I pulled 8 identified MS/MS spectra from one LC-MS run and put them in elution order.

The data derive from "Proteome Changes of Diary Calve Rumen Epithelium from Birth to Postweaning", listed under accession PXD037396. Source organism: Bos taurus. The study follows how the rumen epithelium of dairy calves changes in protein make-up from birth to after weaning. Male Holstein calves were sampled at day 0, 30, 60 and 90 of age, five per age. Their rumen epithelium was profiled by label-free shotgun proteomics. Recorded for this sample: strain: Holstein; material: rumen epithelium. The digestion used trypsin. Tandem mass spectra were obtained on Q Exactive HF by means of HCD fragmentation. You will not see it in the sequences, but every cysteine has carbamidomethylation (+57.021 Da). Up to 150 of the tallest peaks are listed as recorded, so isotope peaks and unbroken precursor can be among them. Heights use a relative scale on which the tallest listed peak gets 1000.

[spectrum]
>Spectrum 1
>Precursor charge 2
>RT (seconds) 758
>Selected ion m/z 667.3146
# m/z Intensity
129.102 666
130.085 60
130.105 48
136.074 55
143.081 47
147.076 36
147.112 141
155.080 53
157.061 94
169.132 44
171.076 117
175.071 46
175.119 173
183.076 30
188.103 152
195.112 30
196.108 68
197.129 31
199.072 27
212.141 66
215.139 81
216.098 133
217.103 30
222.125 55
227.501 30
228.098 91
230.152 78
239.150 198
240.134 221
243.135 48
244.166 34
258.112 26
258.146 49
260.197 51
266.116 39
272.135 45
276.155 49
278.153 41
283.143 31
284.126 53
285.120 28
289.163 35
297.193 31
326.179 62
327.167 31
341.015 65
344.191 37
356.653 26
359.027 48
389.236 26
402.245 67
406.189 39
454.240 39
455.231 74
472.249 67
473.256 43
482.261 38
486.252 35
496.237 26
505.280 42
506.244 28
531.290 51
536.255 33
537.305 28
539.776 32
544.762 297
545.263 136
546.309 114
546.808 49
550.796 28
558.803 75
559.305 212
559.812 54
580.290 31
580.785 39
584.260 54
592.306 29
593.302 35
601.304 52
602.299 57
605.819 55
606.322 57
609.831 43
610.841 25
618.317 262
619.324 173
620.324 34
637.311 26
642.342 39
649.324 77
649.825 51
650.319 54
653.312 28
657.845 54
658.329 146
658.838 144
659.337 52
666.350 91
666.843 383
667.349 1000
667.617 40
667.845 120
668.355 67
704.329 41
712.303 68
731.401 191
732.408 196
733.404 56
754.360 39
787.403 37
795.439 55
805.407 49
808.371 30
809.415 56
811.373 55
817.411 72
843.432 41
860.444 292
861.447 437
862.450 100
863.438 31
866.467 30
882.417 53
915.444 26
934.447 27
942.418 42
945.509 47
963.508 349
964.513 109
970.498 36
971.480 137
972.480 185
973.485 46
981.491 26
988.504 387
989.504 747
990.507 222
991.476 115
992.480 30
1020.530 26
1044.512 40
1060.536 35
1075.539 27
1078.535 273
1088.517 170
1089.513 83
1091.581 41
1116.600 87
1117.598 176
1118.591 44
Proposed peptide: SSAPGEYHQVMK
Confidence: high
Matched intensity: 15%
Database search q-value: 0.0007
What each peak is: y1-H2O = 129.102, y1-NH3 = 130.085, y1-H2O isotope = 130.105, immonium Y = 136.074, a2 = 147.076, y1 = 147.112, b2-H2O = 157.061, b2 = 175.071, b3-H2O = 228.098, y2 = 278.153, y8²⁺ = 496.237, y4 = 505.280, y9-NH3²⁺ = 536.255, y9²⁺ = 544.762, y9²⁺ isotope = 545.263, y5 = 642.342, y6 = 805.407, y7 = 934.447, y9 = 1088.517, y9 isotope = 1089.513
Another precursor seems to contribute: NTKQEISEINR [z=2] - y1 = 175.119, b2 = 216.098, y2 = 289.163, b3 = 344.191, y3 = 402.245, b4 = 472.249, y4 = 531.290, y5 = 618.317, y6 = 731.401, y7 = 860.444, y8 = 988.504, y9 = 1116.600

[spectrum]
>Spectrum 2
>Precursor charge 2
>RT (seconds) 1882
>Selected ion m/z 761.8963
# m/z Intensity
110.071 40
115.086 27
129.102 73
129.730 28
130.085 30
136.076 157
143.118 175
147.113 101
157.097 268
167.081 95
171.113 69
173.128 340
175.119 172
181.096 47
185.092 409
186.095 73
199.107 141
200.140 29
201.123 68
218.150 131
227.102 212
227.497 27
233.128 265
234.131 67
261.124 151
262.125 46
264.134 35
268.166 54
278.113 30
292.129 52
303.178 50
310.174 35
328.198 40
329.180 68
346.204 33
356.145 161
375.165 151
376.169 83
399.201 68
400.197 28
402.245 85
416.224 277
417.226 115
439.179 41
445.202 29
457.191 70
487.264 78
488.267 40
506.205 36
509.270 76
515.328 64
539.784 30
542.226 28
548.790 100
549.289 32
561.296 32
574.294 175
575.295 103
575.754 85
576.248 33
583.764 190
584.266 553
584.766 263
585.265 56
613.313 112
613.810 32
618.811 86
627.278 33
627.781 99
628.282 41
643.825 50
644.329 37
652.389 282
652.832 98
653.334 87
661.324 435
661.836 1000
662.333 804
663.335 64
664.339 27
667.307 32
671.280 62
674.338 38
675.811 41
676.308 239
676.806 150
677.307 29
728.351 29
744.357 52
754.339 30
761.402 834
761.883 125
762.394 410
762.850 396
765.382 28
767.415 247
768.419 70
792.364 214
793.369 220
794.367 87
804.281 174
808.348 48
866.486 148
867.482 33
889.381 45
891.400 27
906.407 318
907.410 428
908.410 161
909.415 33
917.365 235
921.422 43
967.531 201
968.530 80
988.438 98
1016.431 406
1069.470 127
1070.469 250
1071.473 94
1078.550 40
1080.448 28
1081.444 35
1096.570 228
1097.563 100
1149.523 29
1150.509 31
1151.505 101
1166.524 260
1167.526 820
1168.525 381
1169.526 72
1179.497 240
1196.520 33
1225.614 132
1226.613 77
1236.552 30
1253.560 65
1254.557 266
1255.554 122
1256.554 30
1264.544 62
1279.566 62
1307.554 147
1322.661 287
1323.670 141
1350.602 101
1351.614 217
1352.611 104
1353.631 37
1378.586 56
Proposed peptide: SLPEETVDHIVQR
Confidence: very high
Matched intensity: 26%
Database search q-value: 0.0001
What each peak is: immonium H = 110.071, a2 = 173.128, y1 = 175.119, b2 = 201.123, y2 = 303.178, internal PEE = 356.145, y3 = 402.245, internal PEET = 457.191, y4 = 515.328, y9-H2O²⁺ = 539.784, y9²⁺ = 548.790, y9²⁺ isotope = 549.289, y10²⁺ = 613.313, y10²⁺ isotope = 613.810, y5 = 652.389, y11-H2O²⁺ = 652.832, y11-H2O²⁺ isotope = 653.334, y11²⁺ = 661.836, y11²⁺ isotope = 662.333, y6 = 767.415, y6 isotope = 768.419, y7 = 866.486, y7 isotope = 867.482, y8 = 967.531, y8 isotope = 968.530, y9 = 1096.570, y10 = 1225.614, y10 isotope = 1226.613, y11 = 1322.661, y11 isotope = 1323.670
Another precursor seems to contribute: GLPSPYNMSSAPGSR [z=2] - b2 = 171.113, b3 = 268.166, y4 = 416.224, y5 = 487.264, y6 = 574.294, y7 = 661.324, y8 = 792.364, y9 = 906.407, y10 = 1069.470, y11 = 1166.524, y12 = 1253.560, y13 = 1350.602

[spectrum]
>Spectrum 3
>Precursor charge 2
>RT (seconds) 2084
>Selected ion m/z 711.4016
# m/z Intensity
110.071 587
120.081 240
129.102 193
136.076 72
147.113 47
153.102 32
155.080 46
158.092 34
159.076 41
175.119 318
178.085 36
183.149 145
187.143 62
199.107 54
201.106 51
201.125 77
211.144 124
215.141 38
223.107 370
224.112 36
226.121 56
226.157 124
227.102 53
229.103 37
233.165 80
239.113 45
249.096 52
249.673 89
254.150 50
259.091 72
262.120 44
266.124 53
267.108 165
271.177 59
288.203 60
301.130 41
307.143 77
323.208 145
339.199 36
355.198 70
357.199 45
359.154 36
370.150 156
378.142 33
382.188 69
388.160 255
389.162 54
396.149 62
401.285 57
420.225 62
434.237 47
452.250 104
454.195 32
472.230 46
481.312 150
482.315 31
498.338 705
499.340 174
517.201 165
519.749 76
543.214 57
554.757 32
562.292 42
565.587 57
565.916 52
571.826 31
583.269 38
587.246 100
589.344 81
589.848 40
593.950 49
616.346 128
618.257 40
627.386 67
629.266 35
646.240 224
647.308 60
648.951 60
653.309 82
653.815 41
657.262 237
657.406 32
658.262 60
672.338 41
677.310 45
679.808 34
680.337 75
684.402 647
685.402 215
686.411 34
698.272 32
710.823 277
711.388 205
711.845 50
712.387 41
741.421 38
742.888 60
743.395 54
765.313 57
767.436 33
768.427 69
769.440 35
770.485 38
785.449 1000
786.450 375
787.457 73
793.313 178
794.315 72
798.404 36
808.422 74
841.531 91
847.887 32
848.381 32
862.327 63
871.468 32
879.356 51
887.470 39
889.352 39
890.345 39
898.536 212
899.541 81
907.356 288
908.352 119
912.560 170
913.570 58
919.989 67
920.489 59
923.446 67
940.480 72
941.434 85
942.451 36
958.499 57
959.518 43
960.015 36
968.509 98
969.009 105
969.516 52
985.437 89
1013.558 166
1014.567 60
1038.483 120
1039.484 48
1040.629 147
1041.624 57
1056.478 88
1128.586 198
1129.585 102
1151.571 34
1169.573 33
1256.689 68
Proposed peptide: LMHQAALLGQALR
Confidence: high
Matched intensity: 12%
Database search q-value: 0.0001
What each peak is: immonium H = 110.071, y1-NH3 = 158.092, y1 = 175.119, y2-NH3 = 271.177, y2 = 288.203, b3 = 382.188, y11²⁺ = 589.344, y11²⁺ isotope = 589.848, y6 = 657.406, y7 = 770.485, y8 = 841.531, y9 = 912.560, y9 isotope = 913.570, y10 = 1040.629, y10 isotope = 1041.624

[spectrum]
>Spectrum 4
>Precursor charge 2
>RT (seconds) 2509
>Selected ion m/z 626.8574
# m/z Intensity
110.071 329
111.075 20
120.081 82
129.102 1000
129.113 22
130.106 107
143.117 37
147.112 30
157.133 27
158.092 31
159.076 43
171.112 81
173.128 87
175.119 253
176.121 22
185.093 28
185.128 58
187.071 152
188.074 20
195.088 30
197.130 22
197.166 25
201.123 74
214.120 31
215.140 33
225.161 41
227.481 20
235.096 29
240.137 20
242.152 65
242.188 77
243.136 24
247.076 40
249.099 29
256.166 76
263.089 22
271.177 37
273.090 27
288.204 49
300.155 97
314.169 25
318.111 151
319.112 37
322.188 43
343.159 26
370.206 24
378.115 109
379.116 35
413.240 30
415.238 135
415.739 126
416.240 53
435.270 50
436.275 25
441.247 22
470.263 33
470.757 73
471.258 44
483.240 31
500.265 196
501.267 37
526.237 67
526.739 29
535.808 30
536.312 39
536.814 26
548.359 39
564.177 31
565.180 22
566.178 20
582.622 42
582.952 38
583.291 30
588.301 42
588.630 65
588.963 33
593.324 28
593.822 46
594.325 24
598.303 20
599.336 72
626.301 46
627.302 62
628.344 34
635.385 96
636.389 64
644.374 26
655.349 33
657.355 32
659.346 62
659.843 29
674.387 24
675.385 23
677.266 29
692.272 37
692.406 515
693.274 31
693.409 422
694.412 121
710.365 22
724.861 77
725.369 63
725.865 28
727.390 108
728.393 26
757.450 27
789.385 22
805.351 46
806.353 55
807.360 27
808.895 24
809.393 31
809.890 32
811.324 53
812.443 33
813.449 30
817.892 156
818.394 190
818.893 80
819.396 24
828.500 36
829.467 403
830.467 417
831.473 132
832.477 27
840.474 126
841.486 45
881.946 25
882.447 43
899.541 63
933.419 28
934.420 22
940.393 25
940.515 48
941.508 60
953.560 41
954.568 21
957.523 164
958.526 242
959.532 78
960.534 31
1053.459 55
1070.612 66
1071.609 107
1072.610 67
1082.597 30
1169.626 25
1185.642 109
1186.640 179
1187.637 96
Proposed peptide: VAEILQVPPMR
Confidence: high
Matched intensity: 12%
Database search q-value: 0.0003
What each peak is: immonium R = 129.113, a2 = 143.117, y1-NH3 = 158.092, b2 = 171.112, y1 = 175.119, y1 isotope = 176.121, b3 = 300.155, b4 = 413.240, y4-NH3 = 483.240, y4 = 500.265, y4 isotope = 501.267, y5 = 599.336, y6-NH3 = 710.365, y6 = 727.390, y6 isotope = 728.393, y7 = 840.474, y8 = 953.560, y8 isotope = 954.568, y9 = 1082.597

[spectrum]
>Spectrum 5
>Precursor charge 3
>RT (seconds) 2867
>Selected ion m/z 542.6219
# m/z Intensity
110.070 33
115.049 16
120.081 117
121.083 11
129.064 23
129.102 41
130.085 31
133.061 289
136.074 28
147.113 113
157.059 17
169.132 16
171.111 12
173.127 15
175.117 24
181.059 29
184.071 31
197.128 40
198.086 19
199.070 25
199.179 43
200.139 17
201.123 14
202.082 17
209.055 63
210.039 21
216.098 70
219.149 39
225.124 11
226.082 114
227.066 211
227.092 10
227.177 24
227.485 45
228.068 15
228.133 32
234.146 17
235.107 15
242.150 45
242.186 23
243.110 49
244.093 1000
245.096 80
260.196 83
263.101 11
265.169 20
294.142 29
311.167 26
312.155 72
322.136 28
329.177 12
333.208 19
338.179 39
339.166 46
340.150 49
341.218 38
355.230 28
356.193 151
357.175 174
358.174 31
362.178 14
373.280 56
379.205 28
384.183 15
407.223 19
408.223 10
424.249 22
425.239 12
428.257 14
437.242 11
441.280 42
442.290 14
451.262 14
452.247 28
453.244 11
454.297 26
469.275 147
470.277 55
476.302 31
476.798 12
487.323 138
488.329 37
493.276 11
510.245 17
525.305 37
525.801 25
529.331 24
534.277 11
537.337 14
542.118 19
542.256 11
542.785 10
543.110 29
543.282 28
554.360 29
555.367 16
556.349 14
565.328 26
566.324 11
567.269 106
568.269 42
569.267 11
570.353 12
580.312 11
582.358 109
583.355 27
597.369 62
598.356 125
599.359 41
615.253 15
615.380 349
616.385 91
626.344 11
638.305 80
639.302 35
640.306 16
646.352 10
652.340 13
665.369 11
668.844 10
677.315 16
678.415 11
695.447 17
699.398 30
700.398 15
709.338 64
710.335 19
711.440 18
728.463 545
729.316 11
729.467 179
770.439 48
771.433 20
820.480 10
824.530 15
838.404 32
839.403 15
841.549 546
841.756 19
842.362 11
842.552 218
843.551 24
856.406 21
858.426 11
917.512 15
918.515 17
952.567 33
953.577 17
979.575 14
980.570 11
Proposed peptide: KLTVQEAFAAGMFGR
Confidence: high
Matched intensity: 9%
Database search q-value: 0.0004
What each peak is: immonium F = 120.081, immonium F isotope = 121.083, y1 = 175.117, b2 = 242.186, y3-NH3 = 362.178, y3 = 379.205, y4 = 510.245, y5 = 567.269, y5 isotope = 568.269, y5 2nd isotope = 569.267, b5 = 570.353, y6 = 638.305, b6 = 699.398, b6 isotope = 700.398, y7 = 709.338, y7 isotope = 710.335, b7 = 770.439, y8 = 856.406, b8 = 917.512, b8 isotope = 918.515
Another precursor seems to contribute: DQLIQNLLK [z=2] - y1 = 147.113, b2 = 244.093, y2 = 260.196, b3 = 357.175, y3 = 373.280, y4 = 487.323, y5 = 615.380, y6 = 728.463, y7 = 841.549

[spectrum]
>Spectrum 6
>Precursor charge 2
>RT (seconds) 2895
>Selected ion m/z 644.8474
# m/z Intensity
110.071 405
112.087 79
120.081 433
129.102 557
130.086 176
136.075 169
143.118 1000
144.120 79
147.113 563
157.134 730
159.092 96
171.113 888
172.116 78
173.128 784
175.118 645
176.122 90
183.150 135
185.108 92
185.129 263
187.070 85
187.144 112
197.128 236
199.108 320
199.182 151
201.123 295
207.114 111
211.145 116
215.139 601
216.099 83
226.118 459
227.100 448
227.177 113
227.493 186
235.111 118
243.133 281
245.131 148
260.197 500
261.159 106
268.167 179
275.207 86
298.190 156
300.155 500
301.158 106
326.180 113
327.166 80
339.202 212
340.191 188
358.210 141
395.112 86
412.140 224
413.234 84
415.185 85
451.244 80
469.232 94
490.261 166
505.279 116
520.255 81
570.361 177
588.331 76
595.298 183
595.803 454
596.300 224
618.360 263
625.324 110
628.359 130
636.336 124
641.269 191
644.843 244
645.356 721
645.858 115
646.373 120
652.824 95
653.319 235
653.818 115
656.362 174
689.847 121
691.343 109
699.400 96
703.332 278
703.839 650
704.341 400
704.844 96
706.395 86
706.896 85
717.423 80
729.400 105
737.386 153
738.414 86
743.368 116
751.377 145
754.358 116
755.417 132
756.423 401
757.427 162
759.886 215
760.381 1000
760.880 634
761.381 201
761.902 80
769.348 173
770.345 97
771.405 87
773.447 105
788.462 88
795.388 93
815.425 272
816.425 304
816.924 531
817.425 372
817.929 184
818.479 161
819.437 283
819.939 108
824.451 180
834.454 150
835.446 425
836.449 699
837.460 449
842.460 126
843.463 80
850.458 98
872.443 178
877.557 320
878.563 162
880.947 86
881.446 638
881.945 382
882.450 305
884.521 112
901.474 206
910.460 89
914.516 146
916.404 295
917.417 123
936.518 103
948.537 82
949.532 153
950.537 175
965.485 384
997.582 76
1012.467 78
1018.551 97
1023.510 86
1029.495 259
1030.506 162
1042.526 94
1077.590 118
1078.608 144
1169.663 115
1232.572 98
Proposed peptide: CNHPFLFLIK
Confidence: high
Matched intensity: 14%
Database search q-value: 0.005
What each peak is: immonium H = 110.071, immonium F = 120.081, y1-H2O = 129.102, y1-NH3 = 130.086, y1 = 147.113, y2 = 260.197, b3-NH3 = 395.112, b3 = 412.140, p-NH3²⁺ = 636.336, p²⁺ = 644.843, b6 = 769.348, b6 isotope = 770.345, y7 = 877.557, y7 isotope = 878.563, b7 = 916.404, y8-NH3 = 997.582, b8-NH3 = 1012.467, b8 = 1029.495, b8 isotope = 1030.506

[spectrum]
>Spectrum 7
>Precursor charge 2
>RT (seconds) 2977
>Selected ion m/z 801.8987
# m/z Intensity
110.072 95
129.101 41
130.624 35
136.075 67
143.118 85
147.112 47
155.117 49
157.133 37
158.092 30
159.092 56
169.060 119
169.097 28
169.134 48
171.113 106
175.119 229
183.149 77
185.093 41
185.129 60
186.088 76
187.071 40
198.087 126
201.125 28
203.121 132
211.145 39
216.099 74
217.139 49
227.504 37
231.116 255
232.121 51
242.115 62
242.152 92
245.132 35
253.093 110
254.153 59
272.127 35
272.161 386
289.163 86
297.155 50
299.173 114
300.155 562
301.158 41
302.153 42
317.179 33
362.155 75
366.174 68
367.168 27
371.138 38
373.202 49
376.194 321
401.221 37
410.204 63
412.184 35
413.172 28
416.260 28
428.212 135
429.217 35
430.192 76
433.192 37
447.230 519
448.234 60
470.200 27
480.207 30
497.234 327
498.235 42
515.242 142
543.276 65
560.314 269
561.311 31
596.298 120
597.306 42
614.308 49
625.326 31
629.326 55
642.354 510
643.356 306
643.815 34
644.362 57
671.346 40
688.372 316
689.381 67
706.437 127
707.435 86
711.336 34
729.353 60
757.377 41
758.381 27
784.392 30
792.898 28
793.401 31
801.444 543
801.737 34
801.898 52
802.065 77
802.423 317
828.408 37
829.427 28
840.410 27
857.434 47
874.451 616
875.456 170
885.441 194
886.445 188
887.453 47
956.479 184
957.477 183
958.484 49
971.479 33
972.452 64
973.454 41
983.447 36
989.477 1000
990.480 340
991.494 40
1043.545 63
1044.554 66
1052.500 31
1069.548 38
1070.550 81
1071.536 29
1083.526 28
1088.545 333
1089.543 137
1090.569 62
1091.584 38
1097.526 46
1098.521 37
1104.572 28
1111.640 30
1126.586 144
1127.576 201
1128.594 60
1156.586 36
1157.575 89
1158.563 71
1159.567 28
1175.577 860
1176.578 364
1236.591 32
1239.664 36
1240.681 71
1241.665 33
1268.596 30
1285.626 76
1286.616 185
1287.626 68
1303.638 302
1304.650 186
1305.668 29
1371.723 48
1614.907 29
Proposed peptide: (ac)-SGLQSVDWQIASNR
Confidence: very high
Matched intensity: 58%
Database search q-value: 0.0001
What each peak is: internal GL-CO = 143.118, internal IA-CO = 157.133, y1-NH3 = 158.092, immonium W = 159.092, b2-H2O = 169.060, internal GL = 171.113, y1 = 175.119, internal IA = 185.129, b2 = 187.071, internal QS-H2O = 198.087, internal QS = 216.099, internal LQ = 242.152, a3 = 272.161, y2 = 289.163, internal GLQ = 299.173, b3 = 300.155, b3 isotope = 301.158, y3 = 376.194, b4-H2O = 410.204, b4 = 428.212, y4-H2O = 429.217, internal QSVD = 430.192, y4 = 447.230, y4 isotope = 448.234, b5-H2O = 497.234, b5-H2O isotope = 498.235, b5 = 515.242, y5 = 560.314, b6-H2O = 596.298, b6-H2O isotope = 597.306, b6 = 614.308, y11-NH3²⁺ = 643.815, y6-NH3 = 671.346, y6 = 688.372, y6 isotope = 689.381, b7-H2O = 711.336, p-H2O²⁺ = 792.898, p-H2O²⁺ isotope = 793.401, p²⁺ = 801.898, y7 = 874.451, y7 isotope = 875.456, y8-NH3 = 972.452, y8-NH3 isotope = 973.454, y8 = 989.477, y8 isotope = 990.480, y9 = 1088.545, y9 isotope = 1089.543, y10-H2O = 1157.575, y10 = 1175.577, y10 isotope = 1176.578, y11-H2O = 1285.626, y11-NH3 = 1286.616, y11-NH3 isotope = 1287.626, y11 = 1303.638, y11 isotope = 1304.650
Another precursor seems to contribute: VMMLGLAGADPEQLR [z=2] - b2 = 231.116, b3 = 362.155, y3 = 416.260, y5 = 642.354, y8 = 885.441, y9 = 956.479, y11 = 1126.586, y12 = 1239.664

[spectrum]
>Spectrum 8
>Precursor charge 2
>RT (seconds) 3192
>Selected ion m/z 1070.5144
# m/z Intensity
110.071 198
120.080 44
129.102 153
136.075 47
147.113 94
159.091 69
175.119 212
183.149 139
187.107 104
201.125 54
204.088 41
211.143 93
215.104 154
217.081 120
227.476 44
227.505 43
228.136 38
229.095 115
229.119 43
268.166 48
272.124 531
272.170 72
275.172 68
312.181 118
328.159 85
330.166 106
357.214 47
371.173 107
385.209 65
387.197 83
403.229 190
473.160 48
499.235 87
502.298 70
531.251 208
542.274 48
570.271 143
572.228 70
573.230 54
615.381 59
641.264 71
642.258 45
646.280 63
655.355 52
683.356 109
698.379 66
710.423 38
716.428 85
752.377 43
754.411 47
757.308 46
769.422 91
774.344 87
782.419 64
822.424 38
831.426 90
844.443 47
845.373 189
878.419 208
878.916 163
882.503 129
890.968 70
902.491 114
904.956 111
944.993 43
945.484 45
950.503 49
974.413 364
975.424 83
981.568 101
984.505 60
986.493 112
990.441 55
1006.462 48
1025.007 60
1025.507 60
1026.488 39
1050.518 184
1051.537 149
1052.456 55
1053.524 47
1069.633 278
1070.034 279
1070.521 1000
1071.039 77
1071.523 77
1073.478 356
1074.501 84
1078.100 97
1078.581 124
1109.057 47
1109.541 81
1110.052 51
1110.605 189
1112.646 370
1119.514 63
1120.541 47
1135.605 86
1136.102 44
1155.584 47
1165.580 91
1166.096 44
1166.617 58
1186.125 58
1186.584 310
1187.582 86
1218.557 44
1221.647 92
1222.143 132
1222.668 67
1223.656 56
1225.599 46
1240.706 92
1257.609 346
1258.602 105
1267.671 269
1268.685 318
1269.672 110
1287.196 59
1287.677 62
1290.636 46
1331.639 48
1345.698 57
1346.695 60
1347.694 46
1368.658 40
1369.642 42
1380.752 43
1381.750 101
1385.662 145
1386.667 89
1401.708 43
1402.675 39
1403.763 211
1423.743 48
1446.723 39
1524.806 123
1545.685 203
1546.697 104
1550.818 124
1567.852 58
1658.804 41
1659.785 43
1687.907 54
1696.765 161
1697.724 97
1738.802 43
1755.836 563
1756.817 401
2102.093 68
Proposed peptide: DVGLPLCQALVEAQDGSPDR
Confidence: very high
Matched intensity: 40%
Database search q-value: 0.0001
What each peak is: y1 = 175.119, a2 = 187.107, b2 = 215.104, internal GLP = 268.166, b3 = 272.124, a4 = 357.214, internal PLC = 371.173, b4 = 385.209, y3 = 387.197, internal PLCQ = 499.235, y5 = 531.251, internal PLCQA = 570.271, y6 = 646.280, internal PLCQAL = 683.356, y7-NH3 = 757.308, y7 = 774.344, y8 = 845.373, y16²⁺ = 878.419, y16²⁺ isotope = 878.916, y9 = 974.413, y9 isotope = 975.424, b10-NH3 = 1050.518, p²⁺ = 1070.521, y10 = 1073.478, b11 = 1166.617, y11 = 1186.584, y11 isotope = 1187.582, y12 = 1257.609, y12 isotope = 1258.602, y13-NH3 = 1368.658, y13 = 1385.662, y13 isotope = 1386.667, y14 = 1545.685, y14 isotope = 1546.697, y15 = 1658.804, y16-NH3 = 1738.802, y16 = 1755.836